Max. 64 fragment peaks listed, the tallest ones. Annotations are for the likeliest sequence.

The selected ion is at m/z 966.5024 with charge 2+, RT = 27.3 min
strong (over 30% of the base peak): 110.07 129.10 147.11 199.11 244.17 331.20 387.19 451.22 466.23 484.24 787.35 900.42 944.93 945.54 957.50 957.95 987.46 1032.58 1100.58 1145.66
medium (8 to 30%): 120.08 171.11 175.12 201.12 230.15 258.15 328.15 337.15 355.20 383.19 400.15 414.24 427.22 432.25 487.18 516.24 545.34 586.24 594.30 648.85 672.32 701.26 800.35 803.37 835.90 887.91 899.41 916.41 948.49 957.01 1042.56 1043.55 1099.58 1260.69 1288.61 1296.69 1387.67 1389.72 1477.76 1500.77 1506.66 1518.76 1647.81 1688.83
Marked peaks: 120.08 [F immonium], 129.10 [y1-H2O], 147.11 [y1], 201.12 [IS internal], 244.17 [y2], 331.20 [y3], 355.20 [ISPG internal], 414.24 [b4], 432.25 [y4], 545.34 [y5], 672.32 [b6], 787.35 [b7], 900.42 [b8], 945.54 [y9], 957.50 [precursor-H2O++], 987.46 [b9], 1032.58 [y10], 1145.66 [y11], 1260.69 [y12], 1288.61 [b12], 1387.67 [b13], 1389.72 [y13], 1500.77 [b14], 1518.76 [y14], 1647.81 [y15], 1688.83 [b16]
Best candidate: KGVEEEDISPGFVLTSPK (confidence 99%)
Mods: none
Molecular formula: C86H138N20O30
Monoisotopic mass: 1930.9888 Da
Intensity explained: 45%
Protein's organism: Saccharomyces cerevisiae
Peptide ends: one end was not made by the enzyme

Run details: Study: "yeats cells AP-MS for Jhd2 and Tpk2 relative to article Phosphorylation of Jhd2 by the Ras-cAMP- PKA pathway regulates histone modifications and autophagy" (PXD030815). Sample organism: Saccharomyces cerevisiae. Recorded for this sample: material: affinity-purified protein complexes from cell lysate; medium: YPD rich medium; time: grown to OD600 1.0; extract: anti-FLAG or IgG bead affinity purification, on-bead trypsin digest. The protein sample was treated with trypsin for digestion. Instrument used: Q Exactive HF. Fragmentation used: HCD.